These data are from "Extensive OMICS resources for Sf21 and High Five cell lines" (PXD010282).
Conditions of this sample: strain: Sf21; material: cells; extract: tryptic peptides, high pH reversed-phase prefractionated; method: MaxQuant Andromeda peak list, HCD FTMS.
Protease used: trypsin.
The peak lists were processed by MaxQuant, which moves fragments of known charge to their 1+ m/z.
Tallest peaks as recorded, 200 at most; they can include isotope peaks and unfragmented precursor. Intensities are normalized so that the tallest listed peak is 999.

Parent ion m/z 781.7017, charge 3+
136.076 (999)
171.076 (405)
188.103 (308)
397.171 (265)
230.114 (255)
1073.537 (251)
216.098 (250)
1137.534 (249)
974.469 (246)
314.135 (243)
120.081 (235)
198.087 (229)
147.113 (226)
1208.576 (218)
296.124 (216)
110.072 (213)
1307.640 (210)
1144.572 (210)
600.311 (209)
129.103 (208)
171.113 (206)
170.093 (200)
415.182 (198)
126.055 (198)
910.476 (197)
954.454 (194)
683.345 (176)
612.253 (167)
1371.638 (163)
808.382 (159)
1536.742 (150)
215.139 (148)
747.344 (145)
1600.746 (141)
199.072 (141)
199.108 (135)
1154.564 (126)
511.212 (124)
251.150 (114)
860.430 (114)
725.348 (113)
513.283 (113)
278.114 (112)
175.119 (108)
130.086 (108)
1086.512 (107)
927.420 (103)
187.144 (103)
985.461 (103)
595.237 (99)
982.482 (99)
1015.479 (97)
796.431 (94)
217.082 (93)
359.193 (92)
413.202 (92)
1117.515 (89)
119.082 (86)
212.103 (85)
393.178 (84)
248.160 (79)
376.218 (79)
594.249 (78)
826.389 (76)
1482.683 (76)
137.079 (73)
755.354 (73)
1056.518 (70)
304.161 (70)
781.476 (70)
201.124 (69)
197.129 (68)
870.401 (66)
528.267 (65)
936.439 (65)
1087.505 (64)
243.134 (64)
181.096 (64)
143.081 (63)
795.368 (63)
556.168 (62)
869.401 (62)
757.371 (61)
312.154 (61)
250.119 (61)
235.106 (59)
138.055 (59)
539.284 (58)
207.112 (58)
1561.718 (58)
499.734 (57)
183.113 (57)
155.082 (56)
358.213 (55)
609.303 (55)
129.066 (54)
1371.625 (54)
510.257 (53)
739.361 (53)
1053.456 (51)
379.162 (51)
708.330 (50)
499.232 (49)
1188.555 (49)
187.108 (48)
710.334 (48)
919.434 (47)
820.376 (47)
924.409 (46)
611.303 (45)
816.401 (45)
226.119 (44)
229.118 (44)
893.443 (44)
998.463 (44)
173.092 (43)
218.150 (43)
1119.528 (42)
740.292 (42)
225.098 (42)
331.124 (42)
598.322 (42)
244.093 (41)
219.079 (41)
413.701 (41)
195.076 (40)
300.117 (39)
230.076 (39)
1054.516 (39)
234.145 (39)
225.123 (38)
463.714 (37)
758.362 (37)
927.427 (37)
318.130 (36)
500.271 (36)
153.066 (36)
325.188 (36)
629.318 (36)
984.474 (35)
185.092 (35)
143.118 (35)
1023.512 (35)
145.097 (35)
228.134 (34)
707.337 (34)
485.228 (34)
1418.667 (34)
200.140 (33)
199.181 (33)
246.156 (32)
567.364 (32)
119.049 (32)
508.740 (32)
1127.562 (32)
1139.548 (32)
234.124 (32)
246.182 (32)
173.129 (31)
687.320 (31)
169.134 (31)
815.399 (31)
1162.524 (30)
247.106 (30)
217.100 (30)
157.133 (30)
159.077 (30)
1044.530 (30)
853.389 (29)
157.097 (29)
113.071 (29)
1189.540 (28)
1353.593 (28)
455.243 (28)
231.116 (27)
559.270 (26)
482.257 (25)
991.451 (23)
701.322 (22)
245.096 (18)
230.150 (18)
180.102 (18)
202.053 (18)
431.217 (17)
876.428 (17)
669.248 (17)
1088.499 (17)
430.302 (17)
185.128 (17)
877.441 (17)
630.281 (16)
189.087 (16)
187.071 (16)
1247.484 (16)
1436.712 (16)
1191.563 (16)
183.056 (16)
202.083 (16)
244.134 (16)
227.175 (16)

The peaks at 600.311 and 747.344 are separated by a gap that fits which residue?
A difference of 147.033 is observed; it matches methionine (M) with oxidation, residue mass 147.035.

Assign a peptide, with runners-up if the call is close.
QSPTDTITQYAYNLM(ox)SHQTK
Confidence: very strong

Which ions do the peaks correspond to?
imm. H 110.072, y1-H2O 129.103, y1-NH3 130.086, imm. Y 136.076, imm. Y+i 137.079, y1 147.113, int(SP-CO) 157.097, int(PT-CO) 171.113, y3-NH3(2+) 180.102, int(PT-H2O) 181.096, int(SP) 185.092, int(TI-CO) 187.144, a2 188.103, int(TD-CO) 189.087, int(TI-H2O) 197.129, b2-H2O 198.087, b2-NH3 199.072, int(PT) 199.108, int(NL-CO) 200.140, int(YA-CO) 207.112, int(TQ-H2O) 212.103, int(TI) 215.139, b2 216.098, int(TD) 217.082, b2+i 217.100, int(SH) 225.098, int(NL) 228.134, int(TQ) 230.114, y2-H2O 230.150, int(TQ)+i 231.116, int(YA) 235.106, y2 248.160, int(YN-CO) 250.119, int(YN) 278.114, b3-NH3 296.124, int(TDT-H2O) 300.117, int(PTD) 314.135, int(TDT) 318.130, y3-H2O 358.213, y3-NH3 359.193, y3 376.218, int(TQY) 393.178, b4-NH3 397.171, int(PTDT) 415.182, int(TDTI) 431.217, b5-H2O 511.212, y4 513.283, int(PTDTI) 528.267, y5 600.311, int(PTDTIT) 629.318, y6-CH4SO 683.345, b7-H2O 725.348, y6 747.344, y7-CH4SO 796.431, b8-H2O 826.389, y7 860.430, y8-CH4SO 910.476, b9-H2O 954.454, y8 974.469, y9-CH4SO 1073.537, b10-H2O 1117.515, y9-H2O 1119.528, y9 1137.534, y10-CH4SO 1144.572, b11-H2O 1188.555, b11-NH3 1189.540, y10 1208.576, y11-CH4SO 1307.640, y11 1371.638, y12-NH3 1482.683, y13-CH4SO 1536.742, y13 1600.746

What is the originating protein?
Uncharacterized protein LOC118278781 isoform X1 (LOC118278781, A0A9R0E6S7, Spodoptera frugiperda), residues 516 to 535 (shared; other genes: 2).